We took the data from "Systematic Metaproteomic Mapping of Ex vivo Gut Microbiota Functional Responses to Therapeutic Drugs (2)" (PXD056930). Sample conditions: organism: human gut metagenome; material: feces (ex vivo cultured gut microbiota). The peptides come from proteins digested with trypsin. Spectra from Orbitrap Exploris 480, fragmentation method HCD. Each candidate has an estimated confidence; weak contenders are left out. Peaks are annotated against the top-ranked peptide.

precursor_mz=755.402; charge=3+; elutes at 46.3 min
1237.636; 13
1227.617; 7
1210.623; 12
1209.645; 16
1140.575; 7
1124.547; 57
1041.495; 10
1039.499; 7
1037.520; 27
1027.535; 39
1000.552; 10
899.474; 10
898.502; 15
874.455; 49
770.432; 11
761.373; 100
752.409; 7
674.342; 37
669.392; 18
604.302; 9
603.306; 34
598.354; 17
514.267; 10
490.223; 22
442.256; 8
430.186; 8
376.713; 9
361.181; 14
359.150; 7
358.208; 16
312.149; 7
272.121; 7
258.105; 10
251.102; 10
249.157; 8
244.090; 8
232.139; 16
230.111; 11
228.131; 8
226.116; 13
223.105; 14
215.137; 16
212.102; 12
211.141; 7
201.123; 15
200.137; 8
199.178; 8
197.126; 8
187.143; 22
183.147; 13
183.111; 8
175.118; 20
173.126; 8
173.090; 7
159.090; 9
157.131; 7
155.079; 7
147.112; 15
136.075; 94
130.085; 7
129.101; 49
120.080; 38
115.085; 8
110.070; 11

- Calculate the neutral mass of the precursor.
  2263.184 Da, obtained as 3 × (m/z − 1.00728).

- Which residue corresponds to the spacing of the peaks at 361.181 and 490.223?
  The gap amounts to 129.042; the matching residue is glutamate (E) at residue mass 129.043.

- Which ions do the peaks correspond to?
  175.118 [y1]; 232.139 [y2]; 361.181 [y3]; 490.223 [y4]; 603.306 [y5]; 674.342 [y6]; 761.373 [y7]; 874.455 [y8]; 1037.520 [y9]; 1124.547 [y10]; 1237.636 [y11]; 598.354 [b6]; 669.392 [b7]; 770.432 [b8]; 898.502 [b9]; 1027.535 [b10]; 514.267 [b10++]; 752.409 [b14++]; 211.141 [b2-NH3]; 376.713 [b8-H2O++]; 1209.645 [b12-H2O]; 1210.623 [b12-NH3]; 155.079 [AT-H2O internal]; 173.090 [AT internal]; 173.126 [IS-CO internal]; 183.111 [IS-H2O internal]; 201.123 [IS internal]; 212.102 [TQ-H2O internal]; 223.105 [SY-CO internal]; 228.131 [GVA internal]; 230.111 [TQ internal]; 251.102 [SY internal]; 258.105 [QE internal]; 272.121 [VDG internal]; 136.075 [immonium Y]

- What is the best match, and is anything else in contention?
  KVVDGVATQEISYLSAIEEGR [highly likely, 90%]

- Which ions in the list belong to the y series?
  y1, y2, y3, y4, y5, y6, y7, y8, y9, y10 and y11.

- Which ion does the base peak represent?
  Peak at m/z 761.373, assigned y7: the last 7 residues (SAIEEGR), charge 1+.

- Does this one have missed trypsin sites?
  1 missed, following K1.